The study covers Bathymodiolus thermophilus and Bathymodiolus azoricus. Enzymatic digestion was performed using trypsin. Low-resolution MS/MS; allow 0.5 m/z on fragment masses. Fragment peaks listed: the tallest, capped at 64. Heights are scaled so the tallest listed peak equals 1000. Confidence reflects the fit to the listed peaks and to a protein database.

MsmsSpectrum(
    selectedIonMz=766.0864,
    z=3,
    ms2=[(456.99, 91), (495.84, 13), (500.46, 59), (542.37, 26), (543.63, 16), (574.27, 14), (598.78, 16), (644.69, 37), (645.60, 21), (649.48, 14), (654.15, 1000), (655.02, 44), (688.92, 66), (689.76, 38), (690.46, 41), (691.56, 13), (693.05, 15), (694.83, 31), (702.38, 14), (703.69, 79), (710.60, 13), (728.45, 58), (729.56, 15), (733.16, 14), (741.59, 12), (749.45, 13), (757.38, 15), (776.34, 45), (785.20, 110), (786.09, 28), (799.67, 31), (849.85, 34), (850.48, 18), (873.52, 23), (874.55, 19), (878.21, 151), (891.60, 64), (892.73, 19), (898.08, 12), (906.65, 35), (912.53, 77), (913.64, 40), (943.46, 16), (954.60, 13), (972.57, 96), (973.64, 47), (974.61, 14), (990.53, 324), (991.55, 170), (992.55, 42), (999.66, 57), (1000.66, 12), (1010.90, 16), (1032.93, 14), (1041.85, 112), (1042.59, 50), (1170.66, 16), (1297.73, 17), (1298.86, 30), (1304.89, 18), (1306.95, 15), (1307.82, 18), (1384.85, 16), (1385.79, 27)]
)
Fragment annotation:
* 456.99 = y8²⁺
* 500.46 = y9²⁺
* 542.37 = b5
* 654.15 = y12²⁺
* 703.69 = y13²⁺
* 728.45 = b6
* 729.56 = b6+i
* 785.20 = y14²⁺
* 873.52 = b7-H2O
* 878.21 = y15²⁺
* 891.60 = b7
* 892.73 = b7+i
* 912.53 = y8
* 913.64 = y8+i
* 972.57 = b8-H2O
* 973.64 = b8-H2O+i
* 990.53 = b8
* 991.55 = b8+i
* 999.66 = y9
* 1000.66 = y9+i
* 1041.85 = y18²⁺
* 1297.73 = b11
Call: TLPMVWYVPPLSPIQNAIEK - confident, 99%
PTMs: none
Chemical formula: C109H170N24O28S
Theoretical neutral mass: 2295.2337 Da
Mass error: +1.6 ppm
Matched intensity: 73%
Bonds covered: 7 of 19
Neutral mass: 2295.237 Da
Stretches of unproven order: T1-L2, P3-V5, P9-L11, P13-K20